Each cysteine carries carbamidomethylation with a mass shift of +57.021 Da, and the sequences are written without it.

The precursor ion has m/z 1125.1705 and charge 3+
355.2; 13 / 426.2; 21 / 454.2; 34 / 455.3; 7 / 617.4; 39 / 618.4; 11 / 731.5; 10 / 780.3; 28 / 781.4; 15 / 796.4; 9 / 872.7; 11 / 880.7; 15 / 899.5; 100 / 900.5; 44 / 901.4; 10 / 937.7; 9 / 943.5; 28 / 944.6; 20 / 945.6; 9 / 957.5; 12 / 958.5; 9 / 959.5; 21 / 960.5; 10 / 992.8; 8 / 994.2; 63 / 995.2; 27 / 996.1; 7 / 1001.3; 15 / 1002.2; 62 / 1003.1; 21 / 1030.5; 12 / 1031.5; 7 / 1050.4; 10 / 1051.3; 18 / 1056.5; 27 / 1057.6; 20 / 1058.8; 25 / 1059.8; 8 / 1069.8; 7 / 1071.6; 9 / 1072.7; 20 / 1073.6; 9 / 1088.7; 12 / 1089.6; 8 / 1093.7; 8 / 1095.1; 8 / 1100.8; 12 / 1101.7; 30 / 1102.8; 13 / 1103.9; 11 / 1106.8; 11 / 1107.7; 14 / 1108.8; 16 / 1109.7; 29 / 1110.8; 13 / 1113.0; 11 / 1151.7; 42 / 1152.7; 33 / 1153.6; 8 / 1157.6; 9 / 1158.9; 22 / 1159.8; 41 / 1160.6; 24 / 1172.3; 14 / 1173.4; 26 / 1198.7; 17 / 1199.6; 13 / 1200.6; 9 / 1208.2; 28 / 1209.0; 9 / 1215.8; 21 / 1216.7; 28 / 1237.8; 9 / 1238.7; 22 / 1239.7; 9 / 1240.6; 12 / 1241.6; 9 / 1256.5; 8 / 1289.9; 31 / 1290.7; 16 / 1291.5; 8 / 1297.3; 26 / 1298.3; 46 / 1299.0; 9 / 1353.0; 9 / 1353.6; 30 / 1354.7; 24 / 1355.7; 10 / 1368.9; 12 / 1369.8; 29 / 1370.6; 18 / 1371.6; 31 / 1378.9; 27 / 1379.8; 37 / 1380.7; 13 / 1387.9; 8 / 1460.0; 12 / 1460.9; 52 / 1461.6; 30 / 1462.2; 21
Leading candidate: (-17.03)-QENVYYYITTLNENYHM(+15.99)PAMPAGAEEGIR [near certain, 99%]
PTMs: cyclisation to pyroglutamate on the N-terminus and oxidation on M17
Calculated monoisotopic mass: 3372.5067 Da
Share of listed intensity explained: 42%
Bonds covered: 15 of 28
What each peak is:
ion	m/z
b3	355.2
a4	426.2
b4	454.2
b4 13C	455.3
b5	617.4
b5 13C	618.4
y7	731.5
b6	780.3
b6 13C	781.4
y16^2	880.7
y9	899.5
y9 13C	900.5
b7	943.5
b7 13C	944.6
y18^2	1002.2
y10	1030.5
y10 13C	1031.5
b8	1056.5
b8 13C	1057.6
y19^2	1058.8
b17^2	1088.7
y11	1101.7
y11 13C	1102.8
b9	1157.6
y21^2	1159.8
y12	1198.7
y12 13C	1199.6
b10-H2O	1240.6
b11-H2O	1353.6
b11-H2O 13C	1354.7
b11	1371.6
y25^2	1460.9

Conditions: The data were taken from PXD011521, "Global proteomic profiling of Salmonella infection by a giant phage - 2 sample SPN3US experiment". The study profiles the proteome of Salmonella enterica serovar Typhimurium cells infected with the giant phage SPN3US. It compares them with an uninfected culture at 20 minutes post infection. Each sample's gel lane was cut into six slices that were analysed separately. Proteolysis: trypsin. Spectra from LTQ Orbitrap Velos. Fragment m/z values are accurate only to about 0.5.